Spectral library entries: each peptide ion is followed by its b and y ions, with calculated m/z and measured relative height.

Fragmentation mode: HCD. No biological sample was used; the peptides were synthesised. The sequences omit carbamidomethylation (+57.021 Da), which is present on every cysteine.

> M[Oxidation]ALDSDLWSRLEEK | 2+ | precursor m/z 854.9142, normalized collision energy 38
147.113 31 y1
219.080 100 b2
276.155 19 y2
332.164 57 b3
447.191 10 b4
674.383 10 y5
745.878 9 y12^2+
761.415 48 y6
947.495 58 y7
1060.579 72 y8
1175.605 25 y9
1262.638 59 y10
1377.664 67 y11
1490.749 28 y12

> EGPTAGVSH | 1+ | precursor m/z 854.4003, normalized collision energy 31
156.077 48 y1
243.109 100 y2
342.177 21 y3
399.199 66 y4
456.209 11 b5
470.236 28 y5
513.230 12 b6
612.299 41 b7
668.336 26 y7
699.331 18 b8
725.358 16 y8

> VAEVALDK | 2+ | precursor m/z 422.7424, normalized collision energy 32
147.113 27 y1
171.113 100 b2
223.634 1 y4^2+
262.140 72 y2
273.168 2 y5^2+
300.155 83 b3
375.224 53 y3
399.224 10 b4
446.261 69 y4
545.329 49 y5
674.372 98 y6
745.409 88 y7

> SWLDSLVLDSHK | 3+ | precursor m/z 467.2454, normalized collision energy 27
147.113 3 y1
274.119 59 b2
284.172 4 y2
300.161 8 y5^2+
349.695 7 y6^2+
371.204 13 y3
387.203 3 b3
406.237 3 y7^2+
449.753 22 y8^2+
486.231 29 y4
502.230 3 b4
507.267 24 y9^2+
563.809 100 y10^2+
589.262 7 b5
599.315 77 y5
656.848 6 y11^2+
698.383 44 y6
702.346 6 b6
801.414 1 b7
811.467 8 y7
898.499 17 y8
1013.526 10 y9

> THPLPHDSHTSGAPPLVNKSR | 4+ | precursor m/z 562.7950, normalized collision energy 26
175.119 1 y1
239.114 72 b2
262.151 1 y2
302.182 1 y5^2+
390.246 1 y3
446.878 4 b13^3+
449.251 2 b4
455.777 33 y8^2+
479.229 5 b14^3+
484.264 4 y14^3+
504.289 7 y4
562.268 8 b10^2+
563.322 77 y11^2+
568.292 2 y16^3+
600.643 38 y17^3+
603.357 7 y5
613.846 4 y12^2+
638.338 2 y18^3+
669.813 15 b13^2+
670.689 100 y19^3+
716.441 2 y6
725.892 3 y14^2+
783.405 2 y15^2+
798.389 2 b7
813.494 8 y7
823.408 3 b16^2+
900.461 23 y17^2+
910.547 8 y8